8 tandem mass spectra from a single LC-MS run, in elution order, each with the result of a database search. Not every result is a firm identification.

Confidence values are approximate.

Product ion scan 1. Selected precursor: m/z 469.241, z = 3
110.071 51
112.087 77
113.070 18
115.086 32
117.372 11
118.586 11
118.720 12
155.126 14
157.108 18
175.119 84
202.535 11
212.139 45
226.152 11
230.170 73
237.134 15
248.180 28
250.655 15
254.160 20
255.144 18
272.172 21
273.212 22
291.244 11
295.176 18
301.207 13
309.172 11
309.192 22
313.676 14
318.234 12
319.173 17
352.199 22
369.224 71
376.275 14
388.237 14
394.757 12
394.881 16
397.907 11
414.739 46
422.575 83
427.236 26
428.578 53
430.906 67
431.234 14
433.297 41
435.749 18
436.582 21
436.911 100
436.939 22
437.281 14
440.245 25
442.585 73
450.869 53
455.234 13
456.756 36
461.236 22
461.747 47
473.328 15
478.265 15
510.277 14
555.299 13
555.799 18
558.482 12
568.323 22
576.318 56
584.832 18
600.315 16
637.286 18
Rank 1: [TMT6plex]-AC[Carbamidomethyl]RPRS[Phospho]PPR
Est. probability: 99%
Other contenders: n/a
Modified residues: a TMT 6/10/11-plex tag on the N-terminus, carbamidomethylation on C2 and phosphorylation on S6
Chemical formula: C52[13C]4H98N20[15N]O17PS
Calculated mass: 1404.7012 Da
Share of listed intensity explained: 30%
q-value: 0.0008
Stretches of unproven order: P4-R5
Fragment matches: [(175.119, "y1"), (272.172, "y2"), (369.224, "y3"), (301.207, "b1"), (461.236, "b2"), (309.172, "b3++"), (435.749, "b5++"), (157.108, "y1-H2O"), (254.160, "y2-H2O"), (255.144, "y2-NH3"), (352.199, "y3-NH3"), (600.315, "b3-NH3"), (427.236, "b5-NH3++"), (273.212, "a1"), (436.582, "parent-H3PO4+++"), (112.087, "immonium R-NH3"), (230.170, "whole tag")]

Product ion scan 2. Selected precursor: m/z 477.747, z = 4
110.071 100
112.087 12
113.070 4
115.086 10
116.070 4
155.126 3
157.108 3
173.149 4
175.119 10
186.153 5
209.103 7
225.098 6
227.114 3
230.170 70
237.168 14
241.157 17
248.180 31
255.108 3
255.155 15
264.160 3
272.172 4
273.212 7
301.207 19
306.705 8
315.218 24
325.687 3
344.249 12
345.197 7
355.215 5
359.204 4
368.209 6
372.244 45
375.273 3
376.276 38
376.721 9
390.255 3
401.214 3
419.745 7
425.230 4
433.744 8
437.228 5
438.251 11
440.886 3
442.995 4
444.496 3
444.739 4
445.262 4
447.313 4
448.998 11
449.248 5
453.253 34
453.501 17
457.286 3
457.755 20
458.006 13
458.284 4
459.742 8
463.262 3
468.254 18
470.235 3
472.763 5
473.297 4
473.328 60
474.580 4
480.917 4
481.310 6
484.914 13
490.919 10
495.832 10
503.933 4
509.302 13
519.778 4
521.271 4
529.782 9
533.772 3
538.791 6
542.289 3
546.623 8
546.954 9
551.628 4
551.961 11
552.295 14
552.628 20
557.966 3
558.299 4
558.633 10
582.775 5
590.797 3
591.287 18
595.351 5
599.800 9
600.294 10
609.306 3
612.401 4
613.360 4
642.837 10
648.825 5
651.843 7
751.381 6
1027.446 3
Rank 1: [TMT6plex]-AAHSRNS[Phospho]MDRPK[TMT6plex]
Est. probability: 99%
Other contenders: n/a
Modified residues: a TMT 6/10/11-plex tag on the N-terminus, phosphorylation on S7 and a TMT 6/10/11-plex tag on K12
Chemical formula: C70[13C]8H133N24[15N]2O25PS
Calculated mass: 1906.9603 Da
Share of listed intensity explained: 57%
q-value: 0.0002
Stretches of unproven order: S4-R5, M8-D9
Fragment matches: [(376.276, "y1"), (473.328, "y2"), (237.168, "y2++"), (315.218, "y3++"), (438.251, "y5++"), (301.207, "b1"), (372.244, "b2"), (509.302, "b3"), (255.155, "b3++"), (376.721, "b5++"), (433.744, "b6++"), (612.401, "y3-NH3"), (306.705, "y3-NH3++"), (472.763, "y6-H3PO4++"), (529.782, "y7-H3PO4++"), (368.209, "b5-NH3++"), (425.230, "b6-NH3++"), (468.254, "b7-H3PO4++"), (533.772, "b8-H3PO4++"), (591.287, "b9-H3PO4++"), (273.212, "a1"), (344.249, "a2"), (481.310, "a3"), (453.253, "parent-H3PO4++++"), (209.103, "internal AH"), (225.098, "internal HS"), (110.071, "immonium H"), (112.087, "immonium R-NH3"), (230.170, "whole tag"), (453.501, "parent-H3PO4++++ isotope")]

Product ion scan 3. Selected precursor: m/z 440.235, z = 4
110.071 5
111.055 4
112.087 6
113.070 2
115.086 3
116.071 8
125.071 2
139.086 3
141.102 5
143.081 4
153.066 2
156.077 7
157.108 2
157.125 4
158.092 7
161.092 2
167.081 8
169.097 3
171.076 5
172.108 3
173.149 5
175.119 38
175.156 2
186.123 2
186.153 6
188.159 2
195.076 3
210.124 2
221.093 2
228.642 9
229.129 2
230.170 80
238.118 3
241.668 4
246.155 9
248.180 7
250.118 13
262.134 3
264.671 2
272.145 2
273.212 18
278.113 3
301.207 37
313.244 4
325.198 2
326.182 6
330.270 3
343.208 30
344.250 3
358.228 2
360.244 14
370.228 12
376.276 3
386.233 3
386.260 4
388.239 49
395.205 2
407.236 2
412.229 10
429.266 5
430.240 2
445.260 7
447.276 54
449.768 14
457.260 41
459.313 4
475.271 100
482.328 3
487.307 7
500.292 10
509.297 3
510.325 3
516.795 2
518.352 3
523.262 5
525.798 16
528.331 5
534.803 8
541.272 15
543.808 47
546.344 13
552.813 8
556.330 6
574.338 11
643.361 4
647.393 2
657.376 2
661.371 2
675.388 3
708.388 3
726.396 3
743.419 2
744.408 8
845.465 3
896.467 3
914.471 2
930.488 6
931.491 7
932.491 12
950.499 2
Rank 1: [TMT6plex]-ASSVSTK[TMT6plex]ES[Phospho]PAR
Est. probability: 95%
Other contenders: [TMT6plex]-ASSVST[Phospho]K[TMT6plex]ESPAR, probability 5%
Same sequence; the site is what is uncertain.
Modified residues: a TMT 6/10/11-plex tag on the N-terminus, a TMT 6/10/11-plex tag on K7 and phosphorylation on S9
Chemical formula: C65[13C]8H127N18[15N]2O27P
Calculated mass: 1756.9126 Da
Share of listed intensity explained: 71%
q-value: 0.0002
Stretches of unproven order: T6-S9
Fragment matches under the best match: [(175.119, "y1"), (246.155, "y2"), (343.208, "y3"), (172.108, "y3++"), (301.207, "b1"), (388.239, "b2"), (475.271, "b3"), (574.338, "b4"), (661.371, "b5"), (157.108, "y1-H2O"), (158.092, "y1-NH3"), (229.129, "y2-NH3"), (325.198, "y3-H2O"), (326.182, "y3-NH3"), (412.229, "y4-H3PO4"), (541.272, "y5-H3PO4"), (449.768, "y6-H3PO4++"), (500.292, "y7-H3PO4++"), (543.808, "y8-H3PO4++"), (370.228, "b2-H2O"), (457.260, "b3-H2O"), (556.330, "b4-H2O"), (643.361, "b5-H2O"), (744.408, "b6-H2O"), (743.419, "b11-H3PO4++"), (273.212, "a1"), (360.244, "a2"), (447.276, "a3"), (546.344, "a4"), (141.102, "internal PA-CO"), (169.097, "internal PA"), (459.313, "internal TK[TMT6plex]"), (487.307, "internal K[TMT6plex]E"), (675.388, "internal STK[TMT6plex]E"), (112.087, "immonium R-NH3"), (230.170, "whole tag")]

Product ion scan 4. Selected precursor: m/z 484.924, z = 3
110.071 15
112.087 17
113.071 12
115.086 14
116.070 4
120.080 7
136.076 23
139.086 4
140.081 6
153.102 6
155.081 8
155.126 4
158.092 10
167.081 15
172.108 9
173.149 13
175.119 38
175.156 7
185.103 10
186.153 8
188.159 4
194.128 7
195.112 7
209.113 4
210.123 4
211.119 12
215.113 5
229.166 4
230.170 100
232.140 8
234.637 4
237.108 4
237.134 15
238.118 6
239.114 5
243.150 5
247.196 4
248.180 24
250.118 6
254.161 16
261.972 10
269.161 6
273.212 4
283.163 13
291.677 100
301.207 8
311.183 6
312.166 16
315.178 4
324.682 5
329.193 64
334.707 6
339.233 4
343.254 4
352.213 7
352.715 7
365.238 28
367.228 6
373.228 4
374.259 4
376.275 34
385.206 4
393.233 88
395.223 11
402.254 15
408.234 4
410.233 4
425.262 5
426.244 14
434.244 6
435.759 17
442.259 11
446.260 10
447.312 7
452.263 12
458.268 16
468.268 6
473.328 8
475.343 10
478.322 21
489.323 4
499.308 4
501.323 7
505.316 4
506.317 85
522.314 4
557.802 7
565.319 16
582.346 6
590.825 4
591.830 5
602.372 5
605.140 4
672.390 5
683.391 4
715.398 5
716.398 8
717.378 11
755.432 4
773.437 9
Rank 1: [TMT6plex]-YLPST[Phospho]PRPGR
Est. probability: 50%
Other contenders: [TMT6plex]-YLPS[Phospho]TPRPGR, probability 45%
Same sequence; the site is what is uncertain.
Fragment matches under the best match: [(175.119, "y1"), (232.140, "y2"), (329.193, "y3"), (243.150, "y4++"), (582.346, "y5"), (291.677, "y5++"), (393.233, "b1"), (506.317, "b2"), (158.092, "y1-NH3"), (215.113, "y2-NH3"), (311.183, "y3-H2O"), (312.166, "y3-NH3"), (468.268, "y4-NH3"), (234.637, "y4-NH3++"), (565.319, "y5-NH3"), (283.163, "y5-NH3++"), (672.390, "b4-H2O"), (773.437, "b5-H3PO4"), (365.238, "a1"), (478.322, "a2"), (452.263, "parent-H3PO4+++"), (155.081, "internal PG"), (254.161, "internal PR"), (408.234, "internal PRPG"), (112.087, "immonium R-NH3"), (136.076, "immonium Y"), (230.170, "whole tag")]

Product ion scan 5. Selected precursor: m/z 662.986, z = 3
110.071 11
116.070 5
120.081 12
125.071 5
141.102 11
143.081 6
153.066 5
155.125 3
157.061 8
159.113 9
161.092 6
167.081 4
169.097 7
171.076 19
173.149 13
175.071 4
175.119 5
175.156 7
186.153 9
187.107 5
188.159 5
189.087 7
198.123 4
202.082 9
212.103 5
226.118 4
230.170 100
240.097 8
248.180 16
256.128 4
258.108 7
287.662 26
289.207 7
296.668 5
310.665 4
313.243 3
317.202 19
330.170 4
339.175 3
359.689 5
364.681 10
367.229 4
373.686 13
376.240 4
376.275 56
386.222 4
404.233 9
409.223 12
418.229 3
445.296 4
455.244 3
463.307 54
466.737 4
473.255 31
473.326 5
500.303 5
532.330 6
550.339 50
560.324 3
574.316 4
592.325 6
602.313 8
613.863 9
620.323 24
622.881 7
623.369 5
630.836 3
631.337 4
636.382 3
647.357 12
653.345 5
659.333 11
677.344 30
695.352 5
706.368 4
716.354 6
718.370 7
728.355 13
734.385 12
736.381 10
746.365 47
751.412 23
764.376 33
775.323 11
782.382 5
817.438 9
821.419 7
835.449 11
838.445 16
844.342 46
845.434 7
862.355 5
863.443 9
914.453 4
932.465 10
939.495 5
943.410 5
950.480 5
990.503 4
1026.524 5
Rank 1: [TMT6plex]-SSS[Phospho]FGSVSTSSNSSK[TMT6plex]
Est. probability: 95%
Other contenders: n/a
Modified residues: a TMT 6/10/11-plex tag on the N-terminus, phosphorylation on S3 and a TMT 6/10/11-plex tag on K15
Chemical formula: C73[13C]8H134N19[15N]2O34P
Calculated mass: 1985.9349 Da
Share of listed intensity explained: 60%
Stretches of unproven order: S3-G5, S11-N12
Fragment matches: [(376.275, "y1"), (463.307, "y2"), (550.339, "y3"), (751.412, "y5"), (838.445, "y6"), (939.495, "y7"), (1026.524, "y8"), (317.202, "b1"), (404.233, "b2"), (775.323, "b5"), (862.355, "b6"), (445.296, "y2-H2O"), (532.330, "y3-H2O"), (647.357, "y4-NH3"), (734.385, "y5-NH3"), (821.419, "y6-NH3"), (386.222, "b2-H2O"), (473.255, "b3-H3PO4"), (620.323, "b4-H3PO4"), (677.344, "b5-H3PO4"), (764.376, "b6-H3PO4"), (844.342, "b6-H2O"), (863.443, "b7-H3PO4"), (943.410, "b7-H2O"), (950.480, "b8-H3PO4"), (289.207, "a1"), (376.240, "a2"), (157.061, "internal SS-H2O"), (159.113, "internal SV-CO"), (161.092, "internal ST-CO"), (169.097, "internal SV-H2O"), (171.076, "internal ST-H2O"), (175.071, "internal SS"), (187.107, "internal SV"), (189.087, "internal ST"), (202.082, "internal SN"), (120.081, "immonium F"), (230.170, "whole tag")]

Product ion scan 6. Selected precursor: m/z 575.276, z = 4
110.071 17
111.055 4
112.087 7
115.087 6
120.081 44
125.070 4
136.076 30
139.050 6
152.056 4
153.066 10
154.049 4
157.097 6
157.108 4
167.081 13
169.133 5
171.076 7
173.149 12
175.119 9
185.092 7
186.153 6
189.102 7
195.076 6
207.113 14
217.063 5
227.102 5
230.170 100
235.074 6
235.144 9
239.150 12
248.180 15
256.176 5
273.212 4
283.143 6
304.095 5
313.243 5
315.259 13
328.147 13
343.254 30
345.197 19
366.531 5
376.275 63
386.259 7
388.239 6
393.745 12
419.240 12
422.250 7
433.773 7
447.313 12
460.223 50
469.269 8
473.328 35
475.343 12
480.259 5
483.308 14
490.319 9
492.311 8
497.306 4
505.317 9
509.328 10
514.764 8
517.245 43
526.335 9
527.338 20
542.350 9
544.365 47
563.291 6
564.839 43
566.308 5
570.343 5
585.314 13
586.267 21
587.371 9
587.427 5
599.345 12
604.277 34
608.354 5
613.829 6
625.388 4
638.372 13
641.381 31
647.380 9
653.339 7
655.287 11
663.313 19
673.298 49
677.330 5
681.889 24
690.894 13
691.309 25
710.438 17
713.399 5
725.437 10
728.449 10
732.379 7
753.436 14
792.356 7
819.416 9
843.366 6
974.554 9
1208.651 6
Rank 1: [TMT6plex]-DDGSSM[Oxidation]SFYVRPS[Phospho]PAK[TMT6plex]
Est. probability: 99%
Other contenders: n/a
Modified residues: a TMT 6/10/11-plex tag on the N-terminus, oxidation on M6, phosphorylation on S13 and a TMT 6/10/11-plex tag on K16
Chemical formula: C91[13C]8H155N22[15N]2O34PS
Calculated mass: 2297.0805 Da
Share of listed intensity explained: 53%
Stretches of unproven order: M6-F8, Y9-S13
Fragment matches: [(376.275, "y1"), (447.313, "y2"), (544.365, "y3"), (613.829, "y8++"), (345.197, "b1"), (460.223, "b2"), (517.245, "b3"), (604.277, "b4"), (691.309, "b5"), (527.338, "y3-NH3"), (710.438, "y5-H3PO4"), (433.773, "y6-H3PO4++"), (483.308, "y7-H3PO4++"), (564.839, "y8-H3PO4++"), (638.372, "y9-H3PO4++"), (681.889, "y10-H3PO4++"), (586.267, "b4-H2O"), (673.298, "b5-H2O"), (663.313, "a5"), (217.063, "internal SM[Oxidation]-H2O"), (235.074, "internal SM[Oxidation]"), (256.176, "internal VR"), (419.240, "internal YVR"), (566.308, "internal FYVR"), (112.087, "immonium R-NH3"), (120.081, "immonium F"), (136.076, "immonium Y"), (230.170, "whole tag")]

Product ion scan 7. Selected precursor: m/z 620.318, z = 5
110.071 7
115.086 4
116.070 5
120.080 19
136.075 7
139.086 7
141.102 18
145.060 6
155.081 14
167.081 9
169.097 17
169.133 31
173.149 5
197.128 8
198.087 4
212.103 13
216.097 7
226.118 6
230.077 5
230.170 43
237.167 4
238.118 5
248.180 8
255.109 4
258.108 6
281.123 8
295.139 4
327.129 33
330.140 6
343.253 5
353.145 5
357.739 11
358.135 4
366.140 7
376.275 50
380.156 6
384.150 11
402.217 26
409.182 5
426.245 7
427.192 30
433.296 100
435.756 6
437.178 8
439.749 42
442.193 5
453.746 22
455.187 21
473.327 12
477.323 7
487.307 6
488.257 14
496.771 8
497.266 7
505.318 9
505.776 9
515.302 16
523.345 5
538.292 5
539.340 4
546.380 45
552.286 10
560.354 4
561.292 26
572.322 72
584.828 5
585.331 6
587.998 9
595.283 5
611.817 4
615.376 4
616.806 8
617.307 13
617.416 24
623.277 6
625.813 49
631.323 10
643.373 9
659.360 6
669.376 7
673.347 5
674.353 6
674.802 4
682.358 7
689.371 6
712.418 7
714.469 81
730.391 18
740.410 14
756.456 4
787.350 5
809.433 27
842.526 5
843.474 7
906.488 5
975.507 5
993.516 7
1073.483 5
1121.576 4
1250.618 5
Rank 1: [TMT6plex]-GDLGPAS[Phospho]PSQELGSQPVPGGDGAPALGK[TMT6plex]
Est. probability: 99%
Other contenders: n/a
Modified residues: a TMT 6/10/11-plex tag on the N-terminus, phosphorylation on S7 and a TMT 6/10/11-plex tag on K28
Chemical formula: C125[13C]8H216N33[15N]2O47P
Calculated mass: 3096.5535 Da
Share of listed intensity explained: 50%
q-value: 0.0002
Stretches of unproven order: G1-D2, S7-V17, P18-D21, G22-A23
Fragment matches: [(376.275, "y1"), (433.296, "y2"), (546.380, "y3"), (617.416, "y4"), (714.469, "y5"), (357.739, "y5++"), (842.526, "y7"), (584.828, "y11++"), (402.217, "b2"), (515.302, "b3"), (572.322, "b4"), (669.376, "b5"), (740.410, "b6"), (809.433, "b7-H3PO4"), (906.488, "b8-H3PO4"), (993.516, "b9-H3PO4"), (1073.483, "b9-H2O"), (1121.576, "b10-H3PO4"), (1250.618, "b11-H3PO4"), (487.307, "a3"), (712.418, "a6"), (212.103, "internal PGG"), (226.118, "internal GPA"), (230.077, "internal GGD"), (327.129, "internal PGGD"), (384.150, "internal PGGDG"), (442.193, "internal PSQE"), (455.187, "internal PGGDGA"), (230.170, "whole tag"), (585.331, "y11++ isotope")]

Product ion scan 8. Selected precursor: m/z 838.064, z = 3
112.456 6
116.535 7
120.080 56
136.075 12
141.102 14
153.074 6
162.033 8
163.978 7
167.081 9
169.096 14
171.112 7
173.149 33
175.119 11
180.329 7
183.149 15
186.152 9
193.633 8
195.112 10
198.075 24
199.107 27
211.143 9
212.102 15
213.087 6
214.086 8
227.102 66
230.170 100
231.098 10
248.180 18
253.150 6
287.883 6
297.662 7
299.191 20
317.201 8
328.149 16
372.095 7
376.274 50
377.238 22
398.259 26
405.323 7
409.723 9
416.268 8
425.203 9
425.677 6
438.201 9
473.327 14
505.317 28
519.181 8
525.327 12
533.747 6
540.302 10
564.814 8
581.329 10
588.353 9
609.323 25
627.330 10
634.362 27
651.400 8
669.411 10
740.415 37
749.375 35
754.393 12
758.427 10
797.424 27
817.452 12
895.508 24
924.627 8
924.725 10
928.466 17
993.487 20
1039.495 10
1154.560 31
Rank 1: [TMT6plex]-SVIGT[Phospho]PEFM[Oxidation]APEMYEEK[TMT6plex]
Est. probability: 70%
Other contenders: [TMT6plex]-S[Phospho]VIGTPEFM[Oxidation]APEMYEEK[TMT6plex], probability 30%
Same sequence; the site is what is uncertain.
Fragment matches under the best match: [(376.274, "y1"), (505.317, "y2"), (634.362, "y3"), (797.424, "y4"), (928.466, "y5"), (1154.560, "y7"), (317.201, "b1"), (416.268, "b2"), (993.487, "b7"), (1039.495, "y6-H2O"), (398.259, "b2-H2O"), (669.411, "b5-H3PO4"), (749.375, "b5-H2O"), (895.508, "b7-H3PO4"), (120.080, "immonium F"), (136.075, "immonium Y"), (230.170, "whole tag")]

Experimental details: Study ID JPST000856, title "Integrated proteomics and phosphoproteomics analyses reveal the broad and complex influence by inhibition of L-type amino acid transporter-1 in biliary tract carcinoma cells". This sample is of Homo sapiens origin. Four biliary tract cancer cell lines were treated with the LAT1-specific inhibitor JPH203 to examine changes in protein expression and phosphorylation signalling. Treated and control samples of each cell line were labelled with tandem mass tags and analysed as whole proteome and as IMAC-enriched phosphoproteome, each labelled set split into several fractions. Conditions of this sample: strain: HuCCT1; material: biliary tract cancer cells; extract: IMAC phosphopeptide enrichment. Proteins were cut into peptides with trypsin. The instrument used was Q Exactive.